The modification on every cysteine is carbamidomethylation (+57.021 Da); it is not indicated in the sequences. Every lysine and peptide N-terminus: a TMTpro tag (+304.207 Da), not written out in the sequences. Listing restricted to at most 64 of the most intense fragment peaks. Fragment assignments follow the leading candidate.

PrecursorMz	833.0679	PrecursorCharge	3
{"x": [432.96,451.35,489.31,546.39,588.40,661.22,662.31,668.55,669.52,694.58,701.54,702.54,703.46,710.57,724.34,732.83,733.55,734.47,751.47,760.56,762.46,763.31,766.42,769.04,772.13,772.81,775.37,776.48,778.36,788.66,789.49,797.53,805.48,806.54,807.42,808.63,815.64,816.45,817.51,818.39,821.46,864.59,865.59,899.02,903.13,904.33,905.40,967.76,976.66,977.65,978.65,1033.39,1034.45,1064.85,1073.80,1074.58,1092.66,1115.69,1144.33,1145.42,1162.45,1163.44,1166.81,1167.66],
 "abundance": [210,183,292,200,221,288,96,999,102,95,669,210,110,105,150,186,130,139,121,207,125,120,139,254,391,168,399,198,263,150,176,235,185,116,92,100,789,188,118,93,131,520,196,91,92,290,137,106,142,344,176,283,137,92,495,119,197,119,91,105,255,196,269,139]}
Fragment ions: 668.55: b9^2, 701.54: b4, 864.59: b5, 1073.80: b16^2, 775.37: y6, 977.65: b6, 489.31: y3, 904.33: y7, 661.22: y5, 1033.39: y8, 1166.81: b17^2, 1162.45: y9, 797.53: b11^2, 588.40: b3, 702.54: b4 13C, 546.39: y4, 776.48: y6 13C, 1092.66: b7, 865.59: b5 13C, 1163.44: y9 13C, 732.83: b10^2, 978.65: b6 13C, 976.66: b14^2, 1034.45: y8 13C, 905.40: y7 13C, 662.31: y5 13C, 899.02: y14^2
Best candidate: VALLYLDNEEEENDGHWF
Certainty: 99%
Modifications: only the fixed ones
Molecular formula: C107[13C]7H162N24[15N]2O37
Calculated mass: 2496.1770 Da
Error: +2.0 ppm
Share of listed intensity explained: 56%
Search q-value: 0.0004
From protein: Synemin (SYNM, O15061)
Taxon: Homo sapiens
Precursor neutral mass: 2496.182 Da
Residues the ladder does not order: V1-L3, N8-E9

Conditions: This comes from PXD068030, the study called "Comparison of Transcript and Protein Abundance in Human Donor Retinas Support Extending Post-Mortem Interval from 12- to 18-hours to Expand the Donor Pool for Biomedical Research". In terms of species, the sample is from Homo sapiens. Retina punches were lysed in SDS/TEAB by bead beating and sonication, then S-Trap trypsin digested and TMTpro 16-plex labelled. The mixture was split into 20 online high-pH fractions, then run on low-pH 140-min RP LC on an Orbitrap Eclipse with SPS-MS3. Conditions of this sample: material: retina (macular punch inferior to fovea); mixed in multiplex: post-mortem interval 12 h and 18 h, 7 donors; fraction: high pH fraction 22% acetonitrile. enzyme=trypsin. Note that the data were acquired on Orbitrap Eclipse with CID fragmentation. Expect fragment mass errors of up to 0.5 m/z.